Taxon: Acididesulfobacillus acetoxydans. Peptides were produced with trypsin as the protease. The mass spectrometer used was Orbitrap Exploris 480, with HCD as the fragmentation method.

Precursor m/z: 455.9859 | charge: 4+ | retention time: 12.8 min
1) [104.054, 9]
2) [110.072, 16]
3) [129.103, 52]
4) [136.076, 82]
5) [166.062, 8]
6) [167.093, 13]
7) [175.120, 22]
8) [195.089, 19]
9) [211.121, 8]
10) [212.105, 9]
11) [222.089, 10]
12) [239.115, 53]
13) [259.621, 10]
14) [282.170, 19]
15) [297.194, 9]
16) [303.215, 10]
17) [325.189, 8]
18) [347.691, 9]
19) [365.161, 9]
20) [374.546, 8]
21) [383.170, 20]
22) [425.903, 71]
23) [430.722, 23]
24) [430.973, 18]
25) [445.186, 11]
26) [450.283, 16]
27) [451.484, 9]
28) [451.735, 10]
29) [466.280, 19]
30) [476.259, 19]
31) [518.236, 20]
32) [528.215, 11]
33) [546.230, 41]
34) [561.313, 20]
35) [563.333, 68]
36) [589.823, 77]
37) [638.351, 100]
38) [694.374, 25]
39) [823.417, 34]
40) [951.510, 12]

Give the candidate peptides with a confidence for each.
THSGYPGGLKEMPYKR
Probability correct: 99%

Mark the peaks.
104.054 is imm M, 110.072 is imm H, 136.076 is imm Y, 175.120 is y1, 211.121 is a2, 212.105 is int PGG, 239.115 is b2, 282.170 is y4^2+, 303.215 is y2, 325.189 is int PGGL, 347.691 is y5^2+, 365.161 is b4-H2O, 374.546 is y9^3+, 383.170 is b4, 425.903 is y11^3+, 430.722 is y15^4+, 430.973 is y15^4+ M+1, 445.186 is int HSGY, 451.484 is precursor-H2O^4+, 451.735 is precursor-H2O^4+ M+1, 466.280 is y3, 476.259 is y7^2+, 518.236 is a5, 546.230 is b5, 561.313 is y9^2+, 563.333 is y4, 589.823 is y10^2+, 638.351 is y11^2+, 694.374 is y5, 823.417 is y6, 951.510 is y7